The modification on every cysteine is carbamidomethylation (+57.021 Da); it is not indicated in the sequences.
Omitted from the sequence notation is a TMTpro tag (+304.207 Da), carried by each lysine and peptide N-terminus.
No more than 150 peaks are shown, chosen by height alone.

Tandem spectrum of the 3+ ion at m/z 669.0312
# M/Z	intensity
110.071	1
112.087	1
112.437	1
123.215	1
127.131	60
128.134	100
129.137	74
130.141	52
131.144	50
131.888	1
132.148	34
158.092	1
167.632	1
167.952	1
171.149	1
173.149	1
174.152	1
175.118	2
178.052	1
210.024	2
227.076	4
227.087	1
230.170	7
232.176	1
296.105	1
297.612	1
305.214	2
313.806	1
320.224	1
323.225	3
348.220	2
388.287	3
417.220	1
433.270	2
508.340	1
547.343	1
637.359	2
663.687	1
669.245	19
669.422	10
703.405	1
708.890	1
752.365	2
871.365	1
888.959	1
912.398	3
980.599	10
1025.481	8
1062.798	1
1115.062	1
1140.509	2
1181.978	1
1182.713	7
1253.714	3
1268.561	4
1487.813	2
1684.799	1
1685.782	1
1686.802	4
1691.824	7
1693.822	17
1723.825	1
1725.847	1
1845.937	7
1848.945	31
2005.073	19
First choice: KQDICYATQNR (99%)
Modified residues: only the fixed ones | Explained intensity: 74% | Precursor neutral mass: 2004.072 Da | Residues the ladder does not order: Q9-N10
What each peak is: y1 +R at 175.118; y3 +QN at 417.220; y6 +YAT at 752.365; y7 +C at 912.398; y8 +I at 1025.481; y9 +D at 1140.509; y10 +Q at 1268.561; b3 +KQD at 980.599; b4++ +I at 547.343; b5 +C at 1253.714; b6++ +Y at 708.890; b7 +A at 1487.813; y1-NH3 at 158.092; p at 2005.073; Imm-R-NH3 at 112.087; whole tag at 305.214; reporter ion at 127.131; reporter ion at 128.134; reporter ion at 129.137; reporter ion at 130.141; reporter ion at 131.144; reporter ion at 132.148

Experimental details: The protease here was trypsin. The measurements were made on Orbitrap Exploris 480. Fragments with a clear isotope pattern were recalculated as singly charged ions.